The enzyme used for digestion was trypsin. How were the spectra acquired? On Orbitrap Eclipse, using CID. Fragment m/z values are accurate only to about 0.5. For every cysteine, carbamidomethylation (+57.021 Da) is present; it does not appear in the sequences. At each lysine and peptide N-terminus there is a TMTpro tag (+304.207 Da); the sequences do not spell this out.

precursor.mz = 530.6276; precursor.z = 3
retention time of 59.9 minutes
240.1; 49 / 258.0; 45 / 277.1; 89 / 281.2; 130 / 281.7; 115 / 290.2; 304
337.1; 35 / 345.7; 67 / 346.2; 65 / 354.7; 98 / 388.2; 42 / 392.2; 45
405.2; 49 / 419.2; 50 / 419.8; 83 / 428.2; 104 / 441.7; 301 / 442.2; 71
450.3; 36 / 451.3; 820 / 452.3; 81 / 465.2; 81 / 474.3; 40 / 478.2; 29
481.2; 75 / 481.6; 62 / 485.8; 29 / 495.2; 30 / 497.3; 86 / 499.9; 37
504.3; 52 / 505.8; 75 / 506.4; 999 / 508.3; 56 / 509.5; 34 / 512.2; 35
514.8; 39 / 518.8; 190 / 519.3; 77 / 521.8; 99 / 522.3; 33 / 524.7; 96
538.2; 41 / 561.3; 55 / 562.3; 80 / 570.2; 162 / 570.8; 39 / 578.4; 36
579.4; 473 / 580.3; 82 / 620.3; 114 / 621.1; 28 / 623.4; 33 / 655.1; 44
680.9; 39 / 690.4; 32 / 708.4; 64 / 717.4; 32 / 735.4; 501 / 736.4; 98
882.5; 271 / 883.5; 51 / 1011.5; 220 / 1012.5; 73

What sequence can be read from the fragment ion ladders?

With m/z 530.6276 and charge 3+, the precursor has a neutral mass of 1588.861 Da.

From a start of water plus a proton (19.018), the y ions read from the C-terminal end:
y1 451.3: +432.3 = K(+304.21)
y2 579.4: +128.1 = Q
y3 708.4: +129.0 = E
The last y ion falls 881.5 short of MH+, which corresponds to an unread stretch

b fragments, read from the N-terminus, starting with one proton (1.007):
b2 519.3: +518.3 = possibly D + V, or L/I + T, after taking off the terminal +304.21
b3 620.3: +101.0 = T
b4 735.4: +115.1 = D
b5 882.5: +147.1 = F
b6 1011.5: +129.0 = E
From the final b ion to the full peptide (MH+, water subtracted): 560.4 = possibly K(+304.21) + Q

So far the sequence reads <518.3>TDFEQK, with masses in place of the unread parts.

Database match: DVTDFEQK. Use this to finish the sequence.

[TMTpro]-DV weighs 518.303, for the gap of 518.3.
Whole peptide: calculated 1588.859 Da, measured 1588.861.

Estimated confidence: very high
Labelled peaks: y2++ at 290.2, y3++ at 354.7, a1 at 392.2, y4++ at 428.2, b5++ at 441.7, y1 at 451.3, y1 isotope at 452.3, y5++ at 485.8, b6-H2O++ at 497.3, b6++ at 506.4, b2 at 519.3, prec-H2O+++ at 524.7, y2-NH3 at 562.3, b7++ at 570.2, y2 at 579.4, y2 isotope at 580.3, b3 at 620.3, b3 isotope at 621.1, y3-H2O at 690.4, y3 at 708.4, b4-H2O at 717.4, b4 at 735.4, b4 isotope at 736.4, b5 at 882.5, b5 isotope at 883.5, b6 at 1011.5, b6 isotope at 1012.5